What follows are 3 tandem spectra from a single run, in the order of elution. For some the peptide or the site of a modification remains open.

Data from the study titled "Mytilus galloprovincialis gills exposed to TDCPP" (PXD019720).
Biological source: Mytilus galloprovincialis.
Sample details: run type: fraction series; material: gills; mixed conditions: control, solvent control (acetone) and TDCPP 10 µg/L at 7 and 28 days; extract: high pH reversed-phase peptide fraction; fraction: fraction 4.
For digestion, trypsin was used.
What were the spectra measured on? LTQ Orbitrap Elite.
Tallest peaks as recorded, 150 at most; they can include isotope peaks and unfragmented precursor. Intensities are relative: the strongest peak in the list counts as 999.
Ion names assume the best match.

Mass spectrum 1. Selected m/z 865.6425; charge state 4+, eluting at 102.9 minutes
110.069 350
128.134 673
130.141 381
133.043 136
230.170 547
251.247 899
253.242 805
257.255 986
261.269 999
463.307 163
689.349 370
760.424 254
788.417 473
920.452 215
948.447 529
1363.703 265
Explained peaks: y2 (463.307) | b4 (689.349) | b5 (788.417) | b6 (948.447) | a5 (760.424) | a6 (920.452) | Imm-H (110.069) | Imm-C(cam) (133.043) | cleaved tag (230.170) | reporter (128.134) | reporter (130.141)
Ranking:
1. [+229.1629]-LEC[+57.0215]GVC[+57.0215]HC[+57.0215]NDGWSGDK[+229.1629]C[+57.0215]DC[+57.0215]DISK[+229.1629]	0.60

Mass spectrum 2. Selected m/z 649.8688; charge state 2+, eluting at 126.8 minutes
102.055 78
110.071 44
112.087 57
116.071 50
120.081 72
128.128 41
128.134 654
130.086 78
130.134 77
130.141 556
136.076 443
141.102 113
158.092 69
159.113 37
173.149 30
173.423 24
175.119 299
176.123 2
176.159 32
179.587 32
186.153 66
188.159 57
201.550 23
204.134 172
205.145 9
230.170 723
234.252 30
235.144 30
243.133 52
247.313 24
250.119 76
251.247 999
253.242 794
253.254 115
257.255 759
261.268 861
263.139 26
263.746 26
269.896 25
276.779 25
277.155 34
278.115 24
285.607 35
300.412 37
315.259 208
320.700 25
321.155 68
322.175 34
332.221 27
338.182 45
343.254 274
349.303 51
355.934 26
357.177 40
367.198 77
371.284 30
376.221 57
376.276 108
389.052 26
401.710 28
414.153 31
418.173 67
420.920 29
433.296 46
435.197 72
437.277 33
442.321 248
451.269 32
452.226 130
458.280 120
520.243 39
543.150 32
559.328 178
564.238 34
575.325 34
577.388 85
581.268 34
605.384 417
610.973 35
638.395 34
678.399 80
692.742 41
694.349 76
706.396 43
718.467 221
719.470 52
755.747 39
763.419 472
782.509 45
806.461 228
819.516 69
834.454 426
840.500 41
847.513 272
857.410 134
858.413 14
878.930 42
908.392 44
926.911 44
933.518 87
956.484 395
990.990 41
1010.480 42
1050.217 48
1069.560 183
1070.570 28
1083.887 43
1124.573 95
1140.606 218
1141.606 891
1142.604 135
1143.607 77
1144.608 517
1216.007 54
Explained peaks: y1 (175.119) | y2 (338.182) | y3 (452.226) | y4 (581.268) | y5 (694.349) | y6 (857.410) | y7 (956.484) | b1 (343.254) | b2 (442.321) | b3 (605.384) | b4 (718.467) | b5 (847.513) | y1-NH3 (158.092) | y2-NH3 (321.155) | y3-NH3 (435.197) | y4-NH3 (564.238) | a1 (315.259) | a3 (577.388) | a5 (819.516) | internal LEN (357.177) | internal VYL (376.221) | internal YLEN (520.243) | Imm-E (102.055) | Imm-R-NH3 (112.087) | Imm-Y (136.076) | cleaved tag (230.170) | reporter (128.128) | reporter (128.134) | reporter (130.134) | reporter (130.141) | y1 isotope (176.123) | b4 isotope (719.470) | y6 isotope (858.413)
Ranking:
1. [+229.1629]-IVYLENYR	0.99
PTMs: a TMT 6/10/11-plex tag on the N-terminus
Backbone bonds with an ion: 7 of 7
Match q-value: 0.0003

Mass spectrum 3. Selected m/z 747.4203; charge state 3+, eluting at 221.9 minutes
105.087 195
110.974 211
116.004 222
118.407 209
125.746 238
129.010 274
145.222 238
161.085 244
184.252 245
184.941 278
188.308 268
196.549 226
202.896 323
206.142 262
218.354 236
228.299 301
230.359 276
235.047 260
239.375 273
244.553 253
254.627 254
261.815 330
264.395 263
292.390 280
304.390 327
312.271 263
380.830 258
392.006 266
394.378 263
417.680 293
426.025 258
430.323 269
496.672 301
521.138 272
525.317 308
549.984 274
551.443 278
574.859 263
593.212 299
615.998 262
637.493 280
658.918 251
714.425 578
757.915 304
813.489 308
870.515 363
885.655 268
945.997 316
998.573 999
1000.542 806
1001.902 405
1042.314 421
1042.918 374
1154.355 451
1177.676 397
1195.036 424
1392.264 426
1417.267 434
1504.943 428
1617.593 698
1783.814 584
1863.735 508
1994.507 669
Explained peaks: b4 (714.425) | b5 (813.489) | b6 (870.515) | b7 (998.573)
Ranking:
1. [+229.1629]-LIEEVGQIENSVLNLQGR	0.90
PTMs: a TMT 6/10/11-plex tag on the N-terminus
Backbone bonds with an ion: 4 of 17
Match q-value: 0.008